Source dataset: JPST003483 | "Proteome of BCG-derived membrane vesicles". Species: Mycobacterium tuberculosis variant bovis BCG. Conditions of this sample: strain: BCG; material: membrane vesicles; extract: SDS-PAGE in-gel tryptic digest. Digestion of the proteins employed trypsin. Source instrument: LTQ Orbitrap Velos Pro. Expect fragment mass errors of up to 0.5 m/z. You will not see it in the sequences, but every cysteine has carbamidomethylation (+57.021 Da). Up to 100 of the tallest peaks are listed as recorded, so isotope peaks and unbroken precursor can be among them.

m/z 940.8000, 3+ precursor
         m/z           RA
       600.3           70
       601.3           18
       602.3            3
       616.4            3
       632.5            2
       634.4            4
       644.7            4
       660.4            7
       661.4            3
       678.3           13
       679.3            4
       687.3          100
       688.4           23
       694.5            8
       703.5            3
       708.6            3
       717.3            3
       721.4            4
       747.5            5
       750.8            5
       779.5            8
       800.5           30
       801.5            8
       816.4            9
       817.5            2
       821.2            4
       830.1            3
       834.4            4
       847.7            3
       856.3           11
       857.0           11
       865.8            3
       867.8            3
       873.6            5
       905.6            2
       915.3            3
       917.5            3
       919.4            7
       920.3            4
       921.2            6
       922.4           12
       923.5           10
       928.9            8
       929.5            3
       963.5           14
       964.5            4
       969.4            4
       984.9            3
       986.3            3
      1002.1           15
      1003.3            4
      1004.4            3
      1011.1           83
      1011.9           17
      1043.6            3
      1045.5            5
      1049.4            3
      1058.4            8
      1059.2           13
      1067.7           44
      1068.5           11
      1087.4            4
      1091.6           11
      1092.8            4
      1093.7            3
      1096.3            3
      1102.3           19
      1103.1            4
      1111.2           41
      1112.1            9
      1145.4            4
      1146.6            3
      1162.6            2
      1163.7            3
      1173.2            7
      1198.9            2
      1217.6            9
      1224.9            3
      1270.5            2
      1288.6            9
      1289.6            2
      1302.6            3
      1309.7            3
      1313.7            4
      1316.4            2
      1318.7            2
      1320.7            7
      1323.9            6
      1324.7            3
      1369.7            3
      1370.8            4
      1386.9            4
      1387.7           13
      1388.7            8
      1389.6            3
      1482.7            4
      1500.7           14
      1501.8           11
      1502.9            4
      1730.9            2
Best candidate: AIADSGN[Deamidated]SVTQTAAVIGTAQYLSPEQAR
Chance of being right: 0.85
PTMs: deamidation on N7
Calculated monoisotopic mass: 2819.3937 Da
Share of listed intensity explained: 64%
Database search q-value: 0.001
Protein: Serine/threonine-protein kinase PknB (pknB, P9WI81)
Location: 162-189
Taxon: Mycobacterium tuberculosis
Order not shown by the fragments: A1-I2, A3-N7, G17-T18, P24-R28
Assigned peaks:
600.3: y5
687.3: y6
800.5: y7
963.5: y8
1091.6: y9
1162.6: y10
1320.7: y12
1096.3: y21^2
1318.7: y26^2
717.3: b8
816.4: b9
917.5: b10
1045.5: b11
1146.6: b12
1217.6: b13
1288.6: b14
1387.7: b15
1500.7: b16
929.5: b20^2
1011.1: b21^2
1067.7: b22^2
1111.2: b23^2
1002.1: b21-18^2
1102.3: b23-18^2
601.3: y5 13C
688.4: y6 13C
801.5: y7 13C
817.5: b9 13C
964.5: y8 13C
1289.6: b14 13C
1388.7: b15 13C
1501.8: b16 13C